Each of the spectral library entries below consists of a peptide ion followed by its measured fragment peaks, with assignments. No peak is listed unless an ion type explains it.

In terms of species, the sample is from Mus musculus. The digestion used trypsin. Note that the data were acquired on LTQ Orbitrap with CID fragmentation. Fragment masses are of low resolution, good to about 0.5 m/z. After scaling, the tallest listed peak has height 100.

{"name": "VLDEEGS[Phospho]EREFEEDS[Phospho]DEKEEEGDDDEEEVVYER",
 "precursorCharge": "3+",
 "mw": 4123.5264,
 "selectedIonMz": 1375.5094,
 "data": [[625.35,8,"b6-H2O"],[1093.52,9,"b18-H3PO4²⁺"],[1107.64,15,"y18²⁺"],[1167.62,9,"y9"],[1199.48,12,"y20-H3PO4²⁺"],[1271.42,14,"b20²⁺"],[1304.10,44,"y21-H2O²⁺"],[1310.20,100,"y32-H3PO4³⁺"],[1328.64,9,"y22-H3PO4²⁺"],[1454.50,14,"y12"],[1681.83,10,"b28-H3PO4²⁺"],[1829.46,31,"b30²⁺"],[1841.66,7,"y15"],[1928.66,13,"b16-H3PO4"]]}
Chance of being right: 99%

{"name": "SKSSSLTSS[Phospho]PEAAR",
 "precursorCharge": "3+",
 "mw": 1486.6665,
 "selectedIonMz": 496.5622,
 "data": [[272.29,38,"y5²⁺"],[306.67,12,"y6-H3PO4²⁺"],[317.29,12,"y3"],[350.11,16,"y7-H3PO4²⁺"],[399.14,34,"y7²⁺"],[446.11,15,"y4"],[449.78,70,"y8²⁺"],[463.78,100,"prec-H3PO4³⁺"],[543.35,30,"y5"],[691.20,25,"b7"],[692.38,7,"b7 isotope"]]}
Chance of being right: 95%